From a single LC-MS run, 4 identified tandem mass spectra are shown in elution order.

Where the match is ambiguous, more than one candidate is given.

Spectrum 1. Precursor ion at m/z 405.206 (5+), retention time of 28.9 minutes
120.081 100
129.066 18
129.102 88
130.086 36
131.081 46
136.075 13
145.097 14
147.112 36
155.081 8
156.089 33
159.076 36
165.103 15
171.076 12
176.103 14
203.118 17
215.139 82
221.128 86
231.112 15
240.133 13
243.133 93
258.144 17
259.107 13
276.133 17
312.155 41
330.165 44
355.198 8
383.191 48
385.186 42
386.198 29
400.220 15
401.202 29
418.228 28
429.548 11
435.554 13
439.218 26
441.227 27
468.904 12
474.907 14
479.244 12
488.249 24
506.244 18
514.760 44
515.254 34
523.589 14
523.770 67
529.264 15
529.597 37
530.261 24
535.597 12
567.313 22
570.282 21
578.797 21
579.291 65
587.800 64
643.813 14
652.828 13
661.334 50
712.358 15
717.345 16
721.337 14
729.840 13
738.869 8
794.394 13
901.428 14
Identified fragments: immonium F (120.081), y1-H2O (129.102), y1-NH3 (130.086), int. SA-CO (131.081), immonium Y (136.075), y1 (147.112), int. SA (159.076), a2 (215.139), b2 (243.133), y2-H2O (258.144), int. FQ (276.133), b3-H2O (312.155), b3 (330.165), b4-H2O (383.191), b4 (401.202), y3 (439.218), y10³⁺ (441.227), y11³⁺ (474.907), y7-H2O²⁺ (479.244), y7²⁺ (488.249), y8-NH3²⁺ (515.254), y8²⁺ (523.770), b5 (529.264), y4 (567.313), y9-H2O²⁺ (578.797), y9-NH3²⁺ (579.291), y9²⁺ (587.800), y10²⁺ (661.334), y12-NH3²⁺ (738.869)
Putative IDs:
1) LESAQATFQAHRDKYEK - 99%

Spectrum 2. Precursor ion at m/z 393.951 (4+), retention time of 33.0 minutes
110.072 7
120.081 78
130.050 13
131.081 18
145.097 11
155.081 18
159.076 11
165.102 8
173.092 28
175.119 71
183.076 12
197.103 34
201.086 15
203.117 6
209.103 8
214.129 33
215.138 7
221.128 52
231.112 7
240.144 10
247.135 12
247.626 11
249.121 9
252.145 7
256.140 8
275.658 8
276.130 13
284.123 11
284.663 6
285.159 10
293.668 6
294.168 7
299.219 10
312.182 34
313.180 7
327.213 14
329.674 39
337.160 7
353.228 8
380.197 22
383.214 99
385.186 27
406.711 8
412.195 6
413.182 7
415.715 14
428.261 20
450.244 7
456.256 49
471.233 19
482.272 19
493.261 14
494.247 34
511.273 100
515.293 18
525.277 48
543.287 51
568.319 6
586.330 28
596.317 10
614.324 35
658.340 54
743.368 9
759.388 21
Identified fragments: immonium H (110.072), immonium F (120.081), int. SA-CO (131.081), int. AT-CO (145.097), int. AT-H2O (155.081), int. SA (159.076), int. AT (173.092), y1 (175.119), b2-NH3 (197.103), int. AQ[+0.9840] (201.086), int. AH (209.103), b2 (214.129), int. TF-CO (221.128), int. TF-H2O (231.112), y4-NH3²⁺ (247.626), int. TF (249.121), y4²⁺ (256.140), y2-H2O (294.168), a3 (299.219), b3 (327.213), y5²⁺ (329.674), int. QAH (337.160), y6²⁺ (380.197), y3 (383.214), y7-H2O²⁺ (406.711), y7²⁺ (415.715), a4 (428.261), b4 (456.256), y8-H2O²⁺ (471.233), y4-H2O (493.261), y4-NH3 (494.247), y4 (511.273), a5 (515.293), b5-H2O (525.277), b5 (543.287), a6 (586.330), b6-H2O (596.317), b6 (614.324), y5 (658.340), b7 (743.368), y6 (759.388)
Putative IDs:
1) GRLESAQ[+0.9840]ATFQAHR - 99%

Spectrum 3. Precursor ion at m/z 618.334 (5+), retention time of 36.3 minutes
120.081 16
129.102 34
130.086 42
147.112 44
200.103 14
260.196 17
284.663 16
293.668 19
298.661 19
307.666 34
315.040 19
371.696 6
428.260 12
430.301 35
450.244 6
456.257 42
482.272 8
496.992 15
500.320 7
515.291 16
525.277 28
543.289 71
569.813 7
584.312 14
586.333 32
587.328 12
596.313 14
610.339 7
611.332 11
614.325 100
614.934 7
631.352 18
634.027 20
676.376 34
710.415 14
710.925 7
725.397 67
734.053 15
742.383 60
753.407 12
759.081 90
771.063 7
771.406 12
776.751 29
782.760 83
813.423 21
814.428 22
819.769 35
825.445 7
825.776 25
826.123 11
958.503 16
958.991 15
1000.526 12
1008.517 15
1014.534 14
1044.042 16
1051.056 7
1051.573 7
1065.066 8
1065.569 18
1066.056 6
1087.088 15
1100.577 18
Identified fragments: immonium F (120.081), y1-H2O (129.102), y1-NH3 (130.086), y1 (147.112), int. AQ (200.103), y2 (260.196), b6-H2O²⁺ (298.661), b6²⁺ (307.666), b7²⁺ (371.696), a4 (428.260), y4 (430.301), b4 (456.257), y9²⁺ (500.320), a5 (515.291), b5-H2O (525.277), b5 (543.289), a6 (586.333), b6-H2O (596.313), b6 (614.325), precursor-NH3⁵⁺ (614.934), y17³⁺ (676.376), y12²⁺ (710.415), y18³⁺ (725.397), b7 (742.383), y19³⁺ (759.081), y20³⁺ (782.760), b8 (813.423), b8 isotope (814.428), y21³⁺ (825.445)
Putative IDs:
1) GRLESAQATFQAHRDKYEKLRGDVAIK - 90%

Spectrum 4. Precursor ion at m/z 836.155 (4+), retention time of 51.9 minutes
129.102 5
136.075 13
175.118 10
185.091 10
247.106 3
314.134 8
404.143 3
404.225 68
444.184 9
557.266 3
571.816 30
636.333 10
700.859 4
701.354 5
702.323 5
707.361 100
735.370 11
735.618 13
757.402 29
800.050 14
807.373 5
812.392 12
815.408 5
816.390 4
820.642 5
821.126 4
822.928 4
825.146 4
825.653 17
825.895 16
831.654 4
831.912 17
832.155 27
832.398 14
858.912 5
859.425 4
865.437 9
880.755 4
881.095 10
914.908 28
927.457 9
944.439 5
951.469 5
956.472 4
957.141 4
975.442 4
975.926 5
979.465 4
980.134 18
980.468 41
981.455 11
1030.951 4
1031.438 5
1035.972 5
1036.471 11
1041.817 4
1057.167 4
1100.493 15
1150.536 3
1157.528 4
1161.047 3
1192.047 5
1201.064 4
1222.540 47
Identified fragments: immonium Y (136.075), y1 (175.118), a2 (247.106), b3 (404.143), y4 (404.225), y11²⁺ (571.816), y12²⁺ (636.333), y13²⁺ (700.859), b6 (702.323), y19³⁺ (707.361), y26⁴⁺ (735.370), y26⁴⁺ isotope (735.618), y14²⁺ (757.402), y21³⁺ (800.050), y8-NH3 (812.392), b7 (815.408), precursor-H2O⁴⁺ (831.654), precursor-NH3⁴⁺ (831.912), precursor-NH3⁴⁺ isotope (832.155), y16²⁺ (865.437), y23³⁺ (880.755), y23³⁺ isotope (881.095), b15²⁺ (914.908), b8 (944.439), y25³⁺ (956.472), b25³⁺ (980.134), b25³⁺ isotope (980.468), b17²⁺ (1035.972), b17²⁺ isotope (1036.471), b18²⁺ (1100.493), b20-NH3²⁺ (1192.047), b10 (1222.540)
Putative IDs:
1) [-17.0265]-QYEAARLEYDAYRTDLEELSLGPRDAGTR - 90%

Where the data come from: The analysed material came from Homo sapiens. Digest: trypsin. For these spectra the fragmentation method was HCD.